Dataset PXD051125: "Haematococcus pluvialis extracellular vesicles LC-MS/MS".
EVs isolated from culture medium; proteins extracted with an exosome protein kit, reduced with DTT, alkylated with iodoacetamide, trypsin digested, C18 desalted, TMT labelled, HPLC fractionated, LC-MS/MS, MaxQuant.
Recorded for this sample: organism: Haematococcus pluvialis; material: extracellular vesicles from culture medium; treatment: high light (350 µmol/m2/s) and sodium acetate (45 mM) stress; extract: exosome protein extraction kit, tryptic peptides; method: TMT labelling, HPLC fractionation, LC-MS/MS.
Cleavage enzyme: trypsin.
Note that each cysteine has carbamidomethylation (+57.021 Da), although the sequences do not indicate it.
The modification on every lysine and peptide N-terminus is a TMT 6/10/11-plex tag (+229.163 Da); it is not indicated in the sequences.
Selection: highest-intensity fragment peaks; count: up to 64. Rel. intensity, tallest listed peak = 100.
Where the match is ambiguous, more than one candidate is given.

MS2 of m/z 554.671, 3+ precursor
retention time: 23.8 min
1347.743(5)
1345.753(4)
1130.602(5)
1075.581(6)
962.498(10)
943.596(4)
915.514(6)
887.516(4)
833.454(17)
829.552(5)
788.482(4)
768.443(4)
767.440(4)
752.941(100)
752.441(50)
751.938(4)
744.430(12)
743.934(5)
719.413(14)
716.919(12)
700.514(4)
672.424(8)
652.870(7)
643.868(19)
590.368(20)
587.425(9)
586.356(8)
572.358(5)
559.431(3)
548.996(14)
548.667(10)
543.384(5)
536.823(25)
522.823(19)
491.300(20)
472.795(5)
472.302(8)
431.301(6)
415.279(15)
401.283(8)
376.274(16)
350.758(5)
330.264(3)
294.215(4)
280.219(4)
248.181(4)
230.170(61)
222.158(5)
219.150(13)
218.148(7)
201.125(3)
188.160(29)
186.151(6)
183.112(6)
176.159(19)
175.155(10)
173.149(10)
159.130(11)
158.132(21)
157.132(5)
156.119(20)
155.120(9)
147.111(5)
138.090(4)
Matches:
1. KLENEVDK (very strong, 99%)
Modified residues: only the fixed ones; Calculated mass: 1660.9968 Da; Matched intensity: 39%; Bond coverage: 7 of 7; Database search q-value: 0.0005; Observed mass: 1660.991 Da; Residues whose order the peaks leave open: none
Fragment ions: y1 at 376.274; y2 at 491.300; y3 at 590.368; y4 at 719.413; y5 at 833.454; y6 at 962.498; y7 at 1075.581; b1 at 587.425; b1++ at 294.215; b2 at 700.514; b2++ at 350.758; b3 at 829.552; b3++ at 415.279; b4 at 943.596; b4++ at 472.302; b5++ at 536.823; b6++ at 586.356; b7++ at 643.868; y3-H2O at 572.358; a1 at 559.431; precursor-H2O+++ at 548.667; precursor-NH3+++ at 548.996; whole tag at 230.170